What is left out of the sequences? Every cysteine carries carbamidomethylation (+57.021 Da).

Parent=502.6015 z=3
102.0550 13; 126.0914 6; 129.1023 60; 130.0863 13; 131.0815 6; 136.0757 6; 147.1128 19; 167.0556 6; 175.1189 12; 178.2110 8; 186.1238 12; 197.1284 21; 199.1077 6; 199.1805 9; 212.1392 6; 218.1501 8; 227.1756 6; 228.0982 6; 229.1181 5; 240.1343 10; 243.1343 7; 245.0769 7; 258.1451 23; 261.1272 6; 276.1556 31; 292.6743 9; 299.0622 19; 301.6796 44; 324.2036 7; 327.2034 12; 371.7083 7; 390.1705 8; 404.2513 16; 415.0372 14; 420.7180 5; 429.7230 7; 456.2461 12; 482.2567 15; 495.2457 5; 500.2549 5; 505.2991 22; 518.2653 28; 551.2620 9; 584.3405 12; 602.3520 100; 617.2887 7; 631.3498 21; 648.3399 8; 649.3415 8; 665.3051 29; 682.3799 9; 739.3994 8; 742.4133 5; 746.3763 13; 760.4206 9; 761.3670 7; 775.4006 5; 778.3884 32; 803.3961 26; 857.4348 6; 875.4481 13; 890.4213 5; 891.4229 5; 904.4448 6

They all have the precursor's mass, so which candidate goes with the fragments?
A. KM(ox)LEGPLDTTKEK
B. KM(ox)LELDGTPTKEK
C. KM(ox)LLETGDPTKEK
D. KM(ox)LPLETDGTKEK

Choice B, KM(ox)LELDGTPTKEK. Matches among the b and y ions: 5 for A, 13 for B, 9 for C and 5 for D.

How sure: 99%
Assigned peaks: 147.1128: y1, 276.1556: y2, 404.2513: y3, 505.2991: y4, 602.3520: y5, 301.6796: y5++, 760.4206: y7, 875.4481: y8, 518.2653: b4, 631.3498: b5, 746.3763: b6, 803.3961: b7, 904.4448: b8, 129.1023: y1-H2O, 130.0863: y1-NH3, 258.1451: y2-H2O, 584.3405: y5-H2O, 292.6743: y5-H2O++, 742.4133: y7-H2O, 371.7083: y7-H2O++, 857.4348: y8-H2O, 212.1392: b2-CH4SO, 500.2549: b4-H2O, 682.3799: b6-CH4SO, 739.3994: b7-CH4SO, 775.4006: a7, 199.1077: internal-TP, 229.1181: internal-LD, 243.1343: internal-LE, 261.1272: internal-M(ox)L, 327.2034: internal-PTK, 390.1705: internal-M(ox)LE, 456.2461: internal-PTKE, 102.0550: immonium E